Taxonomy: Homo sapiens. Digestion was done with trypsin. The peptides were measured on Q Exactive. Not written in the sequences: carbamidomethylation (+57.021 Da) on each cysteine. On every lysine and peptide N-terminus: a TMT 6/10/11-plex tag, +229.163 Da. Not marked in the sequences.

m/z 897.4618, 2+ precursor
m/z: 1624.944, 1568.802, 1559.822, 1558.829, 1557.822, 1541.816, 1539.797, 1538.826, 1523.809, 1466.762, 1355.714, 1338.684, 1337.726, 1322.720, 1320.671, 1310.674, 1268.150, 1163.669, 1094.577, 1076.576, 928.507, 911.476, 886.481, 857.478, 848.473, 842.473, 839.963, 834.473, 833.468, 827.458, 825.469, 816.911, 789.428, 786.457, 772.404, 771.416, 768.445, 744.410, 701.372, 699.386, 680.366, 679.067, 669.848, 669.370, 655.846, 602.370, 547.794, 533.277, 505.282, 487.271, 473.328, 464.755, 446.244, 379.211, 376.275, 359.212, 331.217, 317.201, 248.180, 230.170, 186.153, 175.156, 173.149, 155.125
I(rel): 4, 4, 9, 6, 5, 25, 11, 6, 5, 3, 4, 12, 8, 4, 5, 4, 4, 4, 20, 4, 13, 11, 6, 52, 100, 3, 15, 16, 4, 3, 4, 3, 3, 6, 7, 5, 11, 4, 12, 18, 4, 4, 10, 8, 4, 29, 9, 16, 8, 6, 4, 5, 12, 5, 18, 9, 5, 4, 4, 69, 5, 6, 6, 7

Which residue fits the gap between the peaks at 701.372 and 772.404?
Gap 71.032: alanine (A), residue mass 71.037.

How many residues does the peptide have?
12 amino acid residues.

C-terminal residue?
Lysine (K)

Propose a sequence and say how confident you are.
ESSPAARPS[Phospho]PEK 0.99

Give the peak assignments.
ion	m/z
prec-98^2+	848.47
intact tag	230.17
y3	602.37
b9-98	1094.58
y1	376.28
b3	533.28
b7	928.51
b2	446.24
b5	701.37
b7-17	911.48
y5-98	768.45
b1	359.21
b9-98^2+	547.79
y11-98^2+	669.37
y11-98	1337.73
a3	505.28
b6	772.40
b7^2+	464.76
a1	331.22
b11-98	1320.67
a6	744.41
y9-98	1163.67